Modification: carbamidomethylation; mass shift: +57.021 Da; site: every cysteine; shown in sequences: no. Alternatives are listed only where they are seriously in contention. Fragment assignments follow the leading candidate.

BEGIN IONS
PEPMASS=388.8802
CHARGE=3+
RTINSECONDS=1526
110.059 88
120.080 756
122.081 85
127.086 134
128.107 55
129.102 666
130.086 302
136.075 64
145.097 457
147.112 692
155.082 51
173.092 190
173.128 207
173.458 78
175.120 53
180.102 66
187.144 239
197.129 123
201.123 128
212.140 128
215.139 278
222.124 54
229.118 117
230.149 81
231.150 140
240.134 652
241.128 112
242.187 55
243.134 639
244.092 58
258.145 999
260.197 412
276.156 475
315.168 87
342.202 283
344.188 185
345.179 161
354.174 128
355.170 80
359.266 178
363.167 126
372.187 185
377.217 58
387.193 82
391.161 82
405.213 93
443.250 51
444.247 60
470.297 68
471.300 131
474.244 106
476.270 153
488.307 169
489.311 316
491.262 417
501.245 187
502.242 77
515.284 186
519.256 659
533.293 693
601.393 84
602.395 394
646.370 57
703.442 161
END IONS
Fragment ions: 147.11 [y1 +K], 276.16 [y2 +E], 476.27 [y4 +SI], 533.29 [y5 +G], 646.37 [y6 +L], 258.15 [b2 +KE], 315.17 [b3 +G], 372.19 [b4 +G], 519.26 [b5 +F], 345.18 [b7 2+ +LG], 129.10 [y1-H2O], 130.09 [y1-NH3], 515.28 [y5-H2O], 240.13 [b2-H2O], 354.17 [b4-H2O], 501.25 [b5-H2O], 230.15 [a2], 491.26 [a5], 173.13 [internal-SI-CO], 201.12 [internal-SI], 215.14 [internal-IE-CO], 243.13 [internal-IE], 244.09 [internal-EGG], 391.16 [internal-EGGF], 405.21 [internal-FLGS], 120.08 [immonium F]
Assignment: KEGGFLGSIEK
Match confidence: firm
Elemental formula: C52H85N13O17 | Share of listed intensity explained: 63% | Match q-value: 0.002 | Source protein: Pyridoxal-phosphate dependent protein (srpG2, D5RAF5) | Location: 121-131 | Species: Fusobacterium nucleatum | Neutral mass: 1163.619 Da | Order taken from the database: K1-E2, S8-I9

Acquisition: This sample is of Fusobacterium nucleatum subsp. nucleatum ATCC 23726 origin. Recorded for this sample: strain: ATCC 23726. Protease: trypsin. Acquired on Orbitrap Fusion with HCD.